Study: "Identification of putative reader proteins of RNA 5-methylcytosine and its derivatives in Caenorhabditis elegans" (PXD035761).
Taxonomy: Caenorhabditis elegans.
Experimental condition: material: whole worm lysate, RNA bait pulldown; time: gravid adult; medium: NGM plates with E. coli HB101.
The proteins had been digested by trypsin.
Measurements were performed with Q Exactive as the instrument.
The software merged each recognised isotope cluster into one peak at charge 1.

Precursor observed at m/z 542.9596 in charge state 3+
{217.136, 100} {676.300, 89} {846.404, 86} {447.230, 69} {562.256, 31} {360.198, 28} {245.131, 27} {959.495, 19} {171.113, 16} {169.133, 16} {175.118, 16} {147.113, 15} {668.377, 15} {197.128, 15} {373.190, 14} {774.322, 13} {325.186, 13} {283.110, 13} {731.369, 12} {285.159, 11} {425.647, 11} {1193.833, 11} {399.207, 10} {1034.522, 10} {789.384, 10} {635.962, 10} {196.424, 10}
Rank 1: MLVGAPVIGLNDSGGAR
Assignment confidence: confident, 99%
Could also be: nothing close
Theoretical neutral mass: 1625.8559 Da
Precursor mass error: +0.6 ppm
Share of listed intensity explained: 80%
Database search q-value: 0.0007
Protein: Propionyl-CoA carboxylase beta chain, mitochondrial (pccb-1, Q20676)
Protein positions: 145-161
Species: Caenorhabditis elegans
Neutral mass: 1625.857 Da
Termini: one end was not made by the enzyme
Peaks accounted for: internal PV-28 at 169.13, internal IG at 171.11, y1 at 175.12, internal PV at 197.13, a2 at 217.14, b2 at 245.13, internal VGAP at 325.19, y4 at 360.20, y5 at 447.23, y6 at 562.26, b7 at 668.38, y7 at 676.30, y8 at 789.38, y9 at 846.40, y10 at 959.50